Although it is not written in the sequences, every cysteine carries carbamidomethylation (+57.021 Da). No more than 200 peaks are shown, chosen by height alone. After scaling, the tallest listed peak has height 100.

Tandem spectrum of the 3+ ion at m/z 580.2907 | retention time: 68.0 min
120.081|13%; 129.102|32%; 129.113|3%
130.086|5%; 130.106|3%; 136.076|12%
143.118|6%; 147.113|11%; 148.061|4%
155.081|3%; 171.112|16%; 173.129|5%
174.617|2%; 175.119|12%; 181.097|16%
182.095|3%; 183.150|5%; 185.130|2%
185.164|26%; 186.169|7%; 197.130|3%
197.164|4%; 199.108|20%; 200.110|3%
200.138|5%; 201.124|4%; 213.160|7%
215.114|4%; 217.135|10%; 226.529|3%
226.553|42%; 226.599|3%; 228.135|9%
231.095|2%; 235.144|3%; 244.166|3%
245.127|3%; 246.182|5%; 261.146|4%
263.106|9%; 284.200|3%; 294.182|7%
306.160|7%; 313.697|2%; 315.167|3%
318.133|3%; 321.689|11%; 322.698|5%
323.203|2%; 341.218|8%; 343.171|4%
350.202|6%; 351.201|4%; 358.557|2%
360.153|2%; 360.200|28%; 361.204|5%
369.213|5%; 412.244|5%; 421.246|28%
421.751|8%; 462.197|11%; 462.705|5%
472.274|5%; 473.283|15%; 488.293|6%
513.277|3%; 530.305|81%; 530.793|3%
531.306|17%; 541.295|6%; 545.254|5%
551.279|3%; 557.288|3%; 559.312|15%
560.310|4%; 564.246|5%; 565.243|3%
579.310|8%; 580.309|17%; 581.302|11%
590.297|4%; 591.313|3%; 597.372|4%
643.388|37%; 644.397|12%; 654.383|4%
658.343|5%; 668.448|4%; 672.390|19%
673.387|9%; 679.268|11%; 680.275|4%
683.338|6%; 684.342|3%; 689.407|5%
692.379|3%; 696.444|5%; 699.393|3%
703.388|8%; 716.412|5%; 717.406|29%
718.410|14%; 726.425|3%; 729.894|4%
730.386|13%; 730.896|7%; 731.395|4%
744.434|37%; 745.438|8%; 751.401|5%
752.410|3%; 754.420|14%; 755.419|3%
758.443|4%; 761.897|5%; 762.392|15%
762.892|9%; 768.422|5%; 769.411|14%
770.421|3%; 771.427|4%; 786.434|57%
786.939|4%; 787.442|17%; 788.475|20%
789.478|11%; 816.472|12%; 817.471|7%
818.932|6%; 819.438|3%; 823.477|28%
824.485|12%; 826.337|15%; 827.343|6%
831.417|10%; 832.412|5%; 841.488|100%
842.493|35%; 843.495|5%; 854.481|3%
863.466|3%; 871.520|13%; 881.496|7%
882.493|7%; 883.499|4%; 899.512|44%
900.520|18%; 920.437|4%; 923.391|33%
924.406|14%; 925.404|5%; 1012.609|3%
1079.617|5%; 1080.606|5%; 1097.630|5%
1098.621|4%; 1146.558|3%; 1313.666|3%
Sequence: RAFLATGVPFDEEMR (prob. 90%)
Modifications: none | Formula: C77H119N21O23S | Mass error: -0.3 ppm | Explained intensity: 16% | Backbone bonds with an ion: 8 of 14 | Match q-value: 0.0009 | Protein: Adenosylcobinamide kinase (Ferpe_1701, H9UE15) | Location: 26-40 | Protein's organism: Fervidobacterium pennivorans | Observed mass: 1737.850 Da
Fragment ions: 120.081 Imm-F, 129.113 a1, 175.119 y1, 306.160 y2, 321.689 b6-H2O++, 350.202 b7-H2O++, 462.197 y7++, 488.293 b4, 530.793 b10++, 564.246 y4, 679.268 y5, 680.275 y5 M+1, 689.407 a7, 699.393 b7-H2O, 717.406 b7, 718.410 b7 M+1, 788.475 a8, 789.478 a8 M+1, 816.472 b8, 817.471 b8 M+1, 826.337 y6, 827.343 y6 M+1, 923.391 y7
Another precursor seems to contribute: KITESINIPTIGIGAGR (3+, m/z 580.67): 360.200 y4, 472.274 b4, 473.283 y5, 530.305 y6, 643.388 y7, 672.390 b6, 744.434 y8, 786.434 b7, 841.488 y9, 899.512 b8

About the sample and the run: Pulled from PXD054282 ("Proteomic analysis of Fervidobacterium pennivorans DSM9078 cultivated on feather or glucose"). Taxonomy: Fervidobacterium pennivorans DSM 9078. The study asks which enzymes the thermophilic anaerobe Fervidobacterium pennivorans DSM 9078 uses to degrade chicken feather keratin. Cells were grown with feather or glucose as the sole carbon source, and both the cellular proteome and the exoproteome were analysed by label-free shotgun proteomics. Sample details: strain: DSM 9078; genome: CP003260. The enzyme used for digestion was trypsin. The peptides were measured on Orbitrap Exploris 480.